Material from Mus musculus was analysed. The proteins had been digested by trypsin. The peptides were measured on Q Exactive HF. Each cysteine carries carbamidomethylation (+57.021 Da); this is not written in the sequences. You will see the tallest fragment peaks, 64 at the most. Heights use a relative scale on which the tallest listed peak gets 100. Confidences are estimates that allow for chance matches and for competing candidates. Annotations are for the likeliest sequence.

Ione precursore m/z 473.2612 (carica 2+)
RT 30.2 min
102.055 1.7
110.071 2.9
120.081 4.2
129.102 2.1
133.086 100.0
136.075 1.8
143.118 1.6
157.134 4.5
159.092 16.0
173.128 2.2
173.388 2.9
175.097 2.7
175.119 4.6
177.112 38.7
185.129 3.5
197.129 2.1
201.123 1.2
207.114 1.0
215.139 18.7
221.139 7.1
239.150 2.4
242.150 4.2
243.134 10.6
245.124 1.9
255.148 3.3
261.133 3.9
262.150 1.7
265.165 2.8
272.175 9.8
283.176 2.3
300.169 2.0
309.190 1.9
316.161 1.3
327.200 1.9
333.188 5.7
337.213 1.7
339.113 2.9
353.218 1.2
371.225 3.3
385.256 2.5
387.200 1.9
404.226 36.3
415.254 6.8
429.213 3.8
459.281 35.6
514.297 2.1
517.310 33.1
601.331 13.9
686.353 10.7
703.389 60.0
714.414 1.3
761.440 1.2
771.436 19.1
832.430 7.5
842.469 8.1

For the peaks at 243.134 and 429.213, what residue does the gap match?
Taking the difference yields 186.079, in agreement with tryptophan (W), residue mass 186.079.

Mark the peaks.
y1 +R = 175.119 | y2 +S = 262.150 | y3 +A = 333.188 | y4 +A = 404.226 | y5 +I = 517.310 | y6 +W = 703.389 | y7 +E = 832.430 | b2 +LE = 243.134 | b3 +W = 429.213 | y2-NH3 = 245.124 | y3-NH3 = 316.161 | y4-NH3 = 387.200 | a2 = 215.139 | internal IA-CO = 157.134 | internal IA = 185.129 | internal WI-CO = 272.175 | internal WI = 300.169 | imm(E) = 102.055 | imm(W) = 159.092

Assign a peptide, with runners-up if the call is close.
LEWIAASR
Reliability: 99%

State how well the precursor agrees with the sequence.
The calculated m/z is 473.2613, so the error is -0.1 ppm.